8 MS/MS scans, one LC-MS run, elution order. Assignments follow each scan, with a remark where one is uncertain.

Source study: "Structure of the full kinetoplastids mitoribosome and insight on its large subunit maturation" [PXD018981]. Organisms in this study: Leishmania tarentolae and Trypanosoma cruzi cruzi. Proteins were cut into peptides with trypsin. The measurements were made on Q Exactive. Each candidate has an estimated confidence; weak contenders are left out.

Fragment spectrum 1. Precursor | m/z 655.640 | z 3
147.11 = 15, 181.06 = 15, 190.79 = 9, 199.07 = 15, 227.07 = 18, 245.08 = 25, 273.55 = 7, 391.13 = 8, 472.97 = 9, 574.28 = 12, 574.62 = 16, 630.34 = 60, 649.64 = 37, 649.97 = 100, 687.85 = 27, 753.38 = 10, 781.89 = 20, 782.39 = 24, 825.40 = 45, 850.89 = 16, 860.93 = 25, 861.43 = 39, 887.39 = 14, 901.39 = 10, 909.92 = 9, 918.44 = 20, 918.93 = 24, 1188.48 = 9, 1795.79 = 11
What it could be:
* EDASGMN[+0.9840]NERRGQGLTTK	0.85
Neutral mass: 1963.898 Da
Peak identities: 147.11 y1 | 630.34 y11(2+) | 687.85 y12(2+) | 753.38 y13(2+) | 781.89 y14(2+) | 825.40 y15(2+) | 860.93 y16(2+) | 574.28 y16(3+) | 918.44 y17(2+) | 245.08 b2 | 909.92 b17(2+) | 227.07 b2-18 | 901.39 b17-17(2+) | 649.64 parent-18(3+) | 649.97 parent-17(3+) | 574.62 y16(3+)+i | 861.43 y16(2+)+i

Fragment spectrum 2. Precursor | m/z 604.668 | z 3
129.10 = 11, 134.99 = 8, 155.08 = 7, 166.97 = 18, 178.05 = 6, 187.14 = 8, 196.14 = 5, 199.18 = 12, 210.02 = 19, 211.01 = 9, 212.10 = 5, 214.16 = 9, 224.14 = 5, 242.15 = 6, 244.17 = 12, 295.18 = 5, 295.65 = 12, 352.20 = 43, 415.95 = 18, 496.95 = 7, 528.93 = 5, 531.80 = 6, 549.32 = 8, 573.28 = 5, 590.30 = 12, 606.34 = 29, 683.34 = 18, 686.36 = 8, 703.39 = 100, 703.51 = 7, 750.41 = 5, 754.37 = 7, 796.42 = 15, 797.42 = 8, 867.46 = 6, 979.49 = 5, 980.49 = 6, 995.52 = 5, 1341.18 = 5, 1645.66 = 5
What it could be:
* QLAPKDSPTGIPGFNRI with an M+1 precursor	0.90
Neutral mass: 1810.982 Da (M+1 peak)
Peak identities: 549.32 y4 | 606.34 y5 | 703.39 y6 | 352.20 y6(2+) | 242.15 b2 | 995.52 b10 | 686.36 y6-17 | 224.14 b2-18 | 295.18 b3-18 | 214.16 a2 | 155.08 int. PG

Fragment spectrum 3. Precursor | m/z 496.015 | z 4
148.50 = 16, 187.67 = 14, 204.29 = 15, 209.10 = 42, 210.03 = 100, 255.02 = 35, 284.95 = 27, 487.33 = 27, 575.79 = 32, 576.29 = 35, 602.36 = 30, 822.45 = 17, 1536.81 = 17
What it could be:
* AHLSRPLMDEVEDALRK with an M+1 precursor	0.90
Neutral mass: 1980.031 Da (M+1 peak)
Peak identities: 487.33 y4 | 602.36 y5 | 209.10 b2 | 575.79 b10(2+) | 576.29 b10(2+)+i

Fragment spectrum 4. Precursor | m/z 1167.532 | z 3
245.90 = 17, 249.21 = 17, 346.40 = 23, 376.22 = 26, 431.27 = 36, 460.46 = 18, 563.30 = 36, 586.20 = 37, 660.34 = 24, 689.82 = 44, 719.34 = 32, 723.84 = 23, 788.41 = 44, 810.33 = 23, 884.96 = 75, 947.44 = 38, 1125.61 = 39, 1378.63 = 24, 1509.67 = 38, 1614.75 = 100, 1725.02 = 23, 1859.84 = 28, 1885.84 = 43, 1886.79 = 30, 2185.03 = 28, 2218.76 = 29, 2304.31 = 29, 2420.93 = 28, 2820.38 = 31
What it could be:
* RYEQAAAEMSQLMMSSAPANAQADSAEGGDQRK with an M+1 precursor	0.90
Source protein: Uncharacterized protein (C3747_24g327, A0A2V2X812) | Neutral mass: 3499.574 Da (M+1 peak)
Peak identities: 431.27 y3 | 660.34 y6 | 947.44 y9 | 723.84 y14(2+) | 1614.75 y16 | 1859.84 y19 | 719.34 b6 | 1378.63 b12 | 689.82 b12(2+) | 1509.67 b13 | 1885.84 b17

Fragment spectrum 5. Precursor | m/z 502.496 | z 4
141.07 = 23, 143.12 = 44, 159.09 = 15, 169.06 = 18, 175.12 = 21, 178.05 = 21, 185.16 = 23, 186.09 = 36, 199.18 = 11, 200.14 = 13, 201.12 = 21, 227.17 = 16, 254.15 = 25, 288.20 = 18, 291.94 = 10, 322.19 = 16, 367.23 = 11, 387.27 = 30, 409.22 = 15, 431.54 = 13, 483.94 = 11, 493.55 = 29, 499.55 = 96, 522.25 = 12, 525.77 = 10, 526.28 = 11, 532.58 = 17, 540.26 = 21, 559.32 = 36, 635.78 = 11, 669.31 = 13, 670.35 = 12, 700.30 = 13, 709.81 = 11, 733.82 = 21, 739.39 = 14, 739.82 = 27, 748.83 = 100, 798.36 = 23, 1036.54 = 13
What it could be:
* ANILVPEANSSWQGDVIR + a calcium ion in place of two protons (+37.947 Da) (site open)	0.40
Neutral mass: 2005.955 Da
Peak identities: 175.12 y1 | 288.20 y2 | 387.27 y3 | 559.32 y5 | 700.30 y12(2+) | 748.83 y13(2+) | 798.36 y14(2+) | 186.09 b2 | 670.35 y6-17 | 739.82 y13-18(2+) | 169.06 b2-17 | 159.09 immonium W

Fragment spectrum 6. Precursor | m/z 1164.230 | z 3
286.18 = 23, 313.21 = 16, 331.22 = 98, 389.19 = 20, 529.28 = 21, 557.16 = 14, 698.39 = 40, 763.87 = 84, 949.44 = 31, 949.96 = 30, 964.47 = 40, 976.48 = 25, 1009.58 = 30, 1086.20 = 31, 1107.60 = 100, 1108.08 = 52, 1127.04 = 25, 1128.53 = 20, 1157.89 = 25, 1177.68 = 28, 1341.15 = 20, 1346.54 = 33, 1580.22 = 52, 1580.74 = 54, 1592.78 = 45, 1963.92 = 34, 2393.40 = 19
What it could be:
* YATVEEVPRPTHPDEIEGPWEAYITYDRR with an M+1 precursor	0.60
Neutral mass: 3489.668 Da (M+1 peak)
Peak identities: 331.22 y2 | 529.28 y8(2+) | 763.87 y12(2+) | 949.44 y15(2+) | 1592.78 b14 | 1963.92 b17 | 1580.22 b27(2+) | 313.21 y2-18 | 1341.15 y22-17(2+) | 1157.89 parent-18(3+)

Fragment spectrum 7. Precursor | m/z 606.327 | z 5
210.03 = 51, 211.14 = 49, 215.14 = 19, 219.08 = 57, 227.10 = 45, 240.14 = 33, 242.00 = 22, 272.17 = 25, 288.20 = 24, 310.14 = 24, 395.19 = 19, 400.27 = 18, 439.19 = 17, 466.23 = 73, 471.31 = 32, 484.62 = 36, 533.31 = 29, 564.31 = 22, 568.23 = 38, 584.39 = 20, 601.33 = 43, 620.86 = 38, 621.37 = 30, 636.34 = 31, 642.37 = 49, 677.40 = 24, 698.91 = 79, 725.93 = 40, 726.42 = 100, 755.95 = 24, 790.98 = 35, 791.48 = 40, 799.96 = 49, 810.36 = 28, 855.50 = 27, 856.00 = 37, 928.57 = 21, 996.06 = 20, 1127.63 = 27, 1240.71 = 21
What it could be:
* GLPEPAAPPDEEIEAILAFHAKKPSELR with an M+2 precursor	0.90
Neutral mass: 3026.599 Da (M+2 peak)
Peak identities: 288.20 y2 | 601.33 y5 | 928.57 y8 | 533.31 y9(2+) | 642.37 y11(2+) | 698.91 y12(2+) | 790.98 y14(2+) | 855.50 y15(2+) | 636.34 b7 | 240.14 int. PAA | 310.14 int. PPD | 395.19 int. PEPA | 439.19 int. PPDE | 466.23 int. PEPAA | 568.23 int. PPDEE | 791.48 y14(2+)+i | 856.00 y15(2+)+i

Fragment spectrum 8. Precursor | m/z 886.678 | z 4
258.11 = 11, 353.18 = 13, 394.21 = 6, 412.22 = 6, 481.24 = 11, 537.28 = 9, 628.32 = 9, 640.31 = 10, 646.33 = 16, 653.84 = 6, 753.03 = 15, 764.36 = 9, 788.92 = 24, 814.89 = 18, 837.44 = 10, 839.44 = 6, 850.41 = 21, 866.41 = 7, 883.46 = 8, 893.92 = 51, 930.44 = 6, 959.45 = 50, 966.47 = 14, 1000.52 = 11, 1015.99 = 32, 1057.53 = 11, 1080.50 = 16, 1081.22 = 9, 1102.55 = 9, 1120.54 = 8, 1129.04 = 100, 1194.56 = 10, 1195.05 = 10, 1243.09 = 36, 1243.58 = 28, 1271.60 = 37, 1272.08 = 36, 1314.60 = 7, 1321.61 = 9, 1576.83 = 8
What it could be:
* EQLQFPGTVGPMPEIMSATGRPAESYTEAYGAR with an M+2 precursor	0.99
Neutral mass: 3542.683 Da (M+2 peak)
Peak identities: 537.28 y5 | 930.44 y8 | 1314.60 y12 | 764.36 y14(2+) | 814.89 y15(2+) | 850.41 y16(2+) | 893.92 y17(2+) | 959.45 y18(2+) | 1015.99 y19(2+) | 1080.50 y20(2+) | 1129.04 y21(2+) | 753.03 y21(3+) | 1194.56 y22(2+) | 1243.09 y23(2+) | 1271.60 y24(2+) | 258.11 b2 | 646.33 b5 | 1000.52 b9 | 1057.53 b10 | 353.18 b3-18 | 481.24 b4-18 | 628.32 b5-18 | 412.22 int. PGTVG